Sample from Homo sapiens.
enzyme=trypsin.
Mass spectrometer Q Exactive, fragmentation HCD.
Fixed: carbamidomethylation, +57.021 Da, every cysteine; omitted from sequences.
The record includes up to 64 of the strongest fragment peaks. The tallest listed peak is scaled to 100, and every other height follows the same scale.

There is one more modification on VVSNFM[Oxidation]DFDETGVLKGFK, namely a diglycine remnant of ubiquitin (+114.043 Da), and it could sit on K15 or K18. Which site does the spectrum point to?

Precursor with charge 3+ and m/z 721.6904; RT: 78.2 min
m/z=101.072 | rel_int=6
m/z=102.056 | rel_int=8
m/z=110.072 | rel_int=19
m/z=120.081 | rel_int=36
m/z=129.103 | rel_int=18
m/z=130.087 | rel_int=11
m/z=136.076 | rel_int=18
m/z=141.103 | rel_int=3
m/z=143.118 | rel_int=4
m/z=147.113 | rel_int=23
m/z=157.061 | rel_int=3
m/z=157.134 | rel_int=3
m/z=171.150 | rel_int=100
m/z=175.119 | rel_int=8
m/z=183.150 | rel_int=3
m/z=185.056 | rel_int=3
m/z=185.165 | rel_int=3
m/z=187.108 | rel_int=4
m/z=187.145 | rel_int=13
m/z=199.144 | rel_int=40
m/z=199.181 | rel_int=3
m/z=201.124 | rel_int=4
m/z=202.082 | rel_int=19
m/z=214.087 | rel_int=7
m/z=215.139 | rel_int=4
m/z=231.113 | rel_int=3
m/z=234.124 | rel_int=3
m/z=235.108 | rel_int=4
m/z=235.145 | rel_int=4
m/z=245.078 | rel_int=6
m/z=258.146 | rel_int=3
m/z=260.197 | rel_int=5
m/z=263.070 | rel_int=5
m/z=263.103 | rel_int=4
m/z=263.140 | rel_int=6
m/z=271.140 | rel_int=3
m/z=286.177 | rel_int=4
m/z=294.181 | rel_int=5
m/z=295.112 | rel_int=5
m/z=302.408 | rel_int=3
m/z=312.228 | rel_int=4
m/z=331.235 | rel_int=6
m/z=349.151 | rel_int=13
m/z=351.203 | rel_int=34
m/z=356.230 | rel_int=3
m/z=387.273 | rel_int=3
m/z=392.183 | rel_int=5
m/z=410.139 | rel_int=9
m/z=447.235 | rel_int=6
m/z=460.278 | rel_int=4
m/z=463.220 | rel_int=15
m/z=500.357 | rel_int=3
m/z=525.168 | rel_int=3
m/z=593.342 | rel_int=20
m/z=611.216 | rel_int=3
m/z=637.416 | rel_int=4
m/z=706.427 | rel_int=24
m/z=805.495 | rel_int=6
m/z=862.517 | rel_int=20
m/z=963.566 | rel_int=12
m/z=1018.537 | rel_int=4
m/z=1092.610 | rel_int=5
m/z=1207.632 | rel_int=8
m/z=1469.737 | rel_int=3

The signal assigned to y(1) at 147.113, y(2) at 294.181 and y(3) at 351.203 is compatible with K15 and not with K18. It sits on K15: VVSNFM[Oxidation]DFDETGVLK[GG]GFK.

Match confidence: 99%
Peaks accounted for:
y(1) 147.113
y(2) 294.181
y(3) 351.203
y(4) 593.342
y(5) 706.427
y(6) 805.495
y(7) 862.517
y(8) 963.566
y(9) 1092.610
y(10) 1207.632
y(12) 1469.737
b(2) 199.144
b(3) 286.177
y(1)-H2O 129.103
y(1)-NH3 130.087
a(2) 171.150
internal VS 187.108
internal SN 202.082
internal DF-CO 235.108
internal DE 245.078
internal TGV 258.146
internal M[Oxidation]D 263.070
internal DF 263.103
internal FM[Oxidation] 295.112
internal SNF 349.151
internal LK[GG] 356.230
internal FM[Oxidation]D 410.139
internal K[GG]GF 447.235
internal M[Oxidation]DFD 525.168
imm. E 102.056
imm. F 120.081